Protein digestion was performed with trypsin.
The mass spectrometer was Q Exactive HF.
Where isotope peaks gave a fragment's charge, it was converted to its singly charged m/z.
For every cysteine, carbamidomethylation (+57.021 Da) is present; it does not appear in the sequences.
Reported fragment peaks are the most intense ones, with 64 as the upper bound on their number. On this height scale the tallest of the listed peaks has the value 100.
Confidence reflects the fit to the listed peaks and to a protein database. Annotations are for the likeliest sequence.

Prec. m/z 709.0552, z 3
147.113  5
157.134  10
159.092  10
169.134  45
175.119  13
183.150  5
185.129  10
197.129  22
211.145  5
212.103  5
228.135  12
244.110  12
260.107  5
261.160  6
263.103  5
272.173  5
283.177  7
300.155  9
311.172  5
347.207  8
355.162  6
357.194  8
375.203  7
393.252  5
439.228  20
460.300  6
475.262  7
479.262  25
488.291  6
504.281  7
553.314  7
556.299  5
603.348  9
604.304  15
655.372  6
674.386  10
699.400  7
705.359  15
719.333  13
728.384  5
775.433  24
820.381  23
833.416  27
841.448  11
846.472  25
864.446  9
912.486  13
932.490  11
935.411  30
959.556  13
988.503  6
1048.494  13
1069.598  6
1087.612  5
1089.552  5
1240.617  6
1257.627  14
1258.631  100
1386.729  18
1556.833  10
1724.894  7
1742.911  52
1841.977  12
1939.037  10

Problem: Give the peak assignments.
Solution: 846.472 = y8, 775.433 = y7, 175.119 = y1, 959.556 = y9, 157.134 = a2, 185.129 = b2, 674.386 = y6, 864.446 = b9-H2O, 300.155 = b3, 603.348 = y5, 504.281 = y4, 699.400 = y14++, 1069.598 = y10-H2O, 728.384 = b7, 1087.612 = y10

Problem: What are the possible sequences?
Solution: IADVTEVPGGVQLATAVTVER
P(correct): 0.99

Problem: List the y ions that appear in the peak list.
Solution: y1, y4, y5, y6, y7, y8, y9, y10 and y14.

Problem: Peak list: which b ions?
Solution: b2, b3 and b7.

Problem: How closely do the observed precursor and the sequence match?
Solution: With a calculated m/z of 709.0548, the error comes to +0.5 ppm.